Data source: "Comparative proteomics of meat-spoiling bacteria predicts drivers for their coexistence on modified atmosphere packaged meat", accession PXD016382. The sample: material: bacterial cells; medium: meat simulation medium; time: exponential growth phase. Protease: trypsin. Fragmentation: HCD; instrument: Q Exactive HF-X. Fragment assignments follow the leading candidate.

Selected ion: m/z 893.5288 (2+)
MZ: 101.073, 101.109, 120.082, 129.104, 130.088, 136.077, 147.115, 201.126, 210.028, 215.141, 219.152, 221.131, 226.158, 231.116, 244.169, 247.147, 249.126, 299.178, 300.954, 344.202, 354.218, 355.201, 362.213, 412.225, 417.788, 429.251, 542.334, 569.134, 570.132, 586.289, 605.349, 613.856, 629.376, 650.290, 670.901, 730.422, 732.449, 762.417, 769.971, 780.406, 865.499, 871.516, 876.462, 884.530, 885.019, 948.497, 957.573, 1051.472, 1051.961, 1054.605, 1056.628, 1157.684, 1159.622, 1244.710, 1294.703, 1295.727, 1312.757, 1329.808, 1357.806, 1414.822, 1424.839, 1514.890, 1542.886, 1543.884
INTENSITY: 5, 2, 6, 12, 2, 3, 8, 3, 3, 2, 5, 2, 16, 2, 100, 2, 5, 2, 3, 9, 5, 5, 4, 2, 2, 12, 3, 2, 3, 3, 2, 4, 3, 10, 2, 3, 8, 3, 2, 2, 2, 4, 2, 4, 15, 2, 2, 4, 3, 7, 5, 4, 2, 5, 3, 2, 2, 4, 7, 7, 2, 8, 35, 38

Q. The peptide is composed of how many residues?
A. Number of residues: 16.

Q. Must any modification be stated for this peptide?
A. None to report.

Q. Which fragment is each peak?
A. imm Q (101.073) | imm K (101.109) | imm F (120.082) | y1-H2O (129.104) | y1-NH3 (130.088) | y1 (147.115) | int(VT) (201.126) | int(TI) (215.141) | a2 (221.131) | y2-H2O (226.158) | b2-H2O (231.116) | y2 (244.169) | b2 (249.126) | b3-H2O (344.202) | y3-H2O (354.218) | y3-NH3 (355.201) | b3 (362.213) | y4-NH3 (412.225) | y4 (429.251) | y5 (542.334) | b11-H2O++ (613.856) | y6 (629.376) | y7 (730.422) | b6 (732.449) | precursor-H2O++ (884.530) | precursor-NH3++ (885.019) | b8 (957.573) | y10 (1054.605) | b9 (1056.628) | b10 (1157.684) | b11 (1244.710) | a12 (1329.808) | b12 (1357.806) | b13 (1414.822) | y13 (1424.839) | a14 (1514.890) | b14 (1542.886) | b14 13C (1543.884)

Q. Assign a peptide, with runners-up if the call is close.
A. FTIITRPQVTSIGQPK
Certainty: almost certain, 99%